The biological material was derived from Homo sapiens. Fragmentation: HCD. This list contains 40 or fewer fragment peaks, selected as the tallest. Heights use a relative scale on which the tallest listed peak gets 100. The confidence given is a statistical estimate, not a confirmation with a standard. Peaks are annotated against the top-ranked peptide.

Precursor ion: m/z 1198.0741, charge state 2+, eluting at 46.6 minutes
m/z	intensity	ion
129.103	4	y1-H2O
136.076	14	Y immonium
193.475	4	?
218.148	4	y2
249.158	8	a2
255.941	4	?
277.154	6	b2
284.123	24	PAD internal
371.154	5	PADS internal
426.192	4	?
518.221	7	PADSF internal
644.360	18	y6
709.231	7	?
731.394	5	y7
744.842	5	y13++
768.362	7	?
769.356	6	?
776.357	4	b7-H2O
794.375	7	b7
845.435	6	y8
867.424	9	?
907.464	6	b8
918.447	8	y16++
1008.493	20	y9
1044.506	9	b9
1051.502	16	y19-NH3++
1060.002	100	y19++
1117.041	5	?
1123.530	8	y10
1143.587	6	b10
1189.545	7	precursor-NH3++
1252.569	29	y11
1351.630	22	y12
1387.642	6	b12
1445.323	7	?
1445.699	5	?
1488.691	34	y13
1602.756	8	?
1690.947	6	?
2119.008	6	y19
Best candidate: YIPADSFIHVEDYNSPSELAK - 0.99
Molecular formula: C109H159N25O36; Mass error: -1.8 ppm; Explained intensity: 85%; Protein: 4-galactosyl-N-acetylglucosaminide 3-alpha-L-fucosyltransferase 9 (FUT9, Q9Y231); Residues whose order the peaks leave open: Y1-I2, P3-D5, S6-F7, P16-L19, A20-K21